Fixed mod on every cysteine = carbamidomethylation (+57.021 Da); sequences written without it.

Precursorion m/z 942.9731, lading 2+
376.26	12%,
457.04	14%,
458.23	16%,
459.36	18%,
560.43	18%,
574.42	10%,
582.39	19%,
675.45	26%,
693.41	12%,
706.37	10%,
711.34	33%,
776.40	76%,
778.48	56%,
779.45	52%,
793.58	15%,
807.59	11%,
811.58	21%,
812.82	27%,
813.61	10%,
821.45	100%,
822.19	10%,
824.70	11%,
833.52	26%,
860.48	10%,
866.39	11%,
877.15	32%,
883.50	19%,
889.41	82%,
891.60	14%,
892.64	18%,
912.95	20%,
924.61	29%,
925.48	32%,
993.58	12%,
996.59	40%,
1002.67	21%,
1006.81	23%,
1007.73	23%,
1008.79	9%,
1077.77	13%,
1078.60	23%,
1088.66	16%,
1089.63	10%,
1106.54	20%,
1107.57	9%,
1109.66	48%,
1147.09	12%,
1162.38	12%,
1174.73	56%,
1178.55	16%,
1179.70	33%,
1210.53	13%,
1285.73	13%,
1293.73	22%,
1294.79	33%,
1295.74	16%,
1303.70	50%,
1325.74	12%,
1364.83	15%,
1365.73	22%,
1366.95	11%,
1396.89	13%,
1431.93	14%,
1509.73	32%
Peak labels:
- 376.26: y_3
- 560.43: y_5
- 675.45: y_6
- 776.40: y_7
- 889.41: y_8
- 1002.67: y_9
- 1174.73: y_11
- 1303.70: y_12
- 1431.93: y_13
- 821.45: y_15^2
- 582.39: b_6
- 711.34: b_7
- 883.50: b_9
- 996.59: b_10
- 1109.66: b_11
- 1210.53: b_12
- 1325.74: b_13
- 1396.89: b_14
- 1509.73: b_15
- 877.15: b_17^2
- 1285.73: y_12-H2O
- 693.41: b_7-H2O
- 866.39: b_9-NH3
ID: AGDPLQEGDIITDAIRSN
Chance of being right: 99%
Elemental formula: C78H129N23O31; Error: +4.9 ppm; Matched intensity: 49%; Bond coverage: 12 of 17; Measured neutral mass: 1883.932 Da; Cleavage: one end was not made by the enzyme

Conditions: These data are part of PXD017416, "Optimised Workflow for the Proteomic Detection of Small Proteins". The material is from Bacillus subtilis subsp. subtilis str. 168. Sample conditions: strain: 168 trp+; material: cells (intracellular proteins); extract: Lys-C digest; method: LTQ Orbitrap Elite, CID. Ions fragmented via CID. Fragment masses are of low resolution, good to about 0.5 m/z.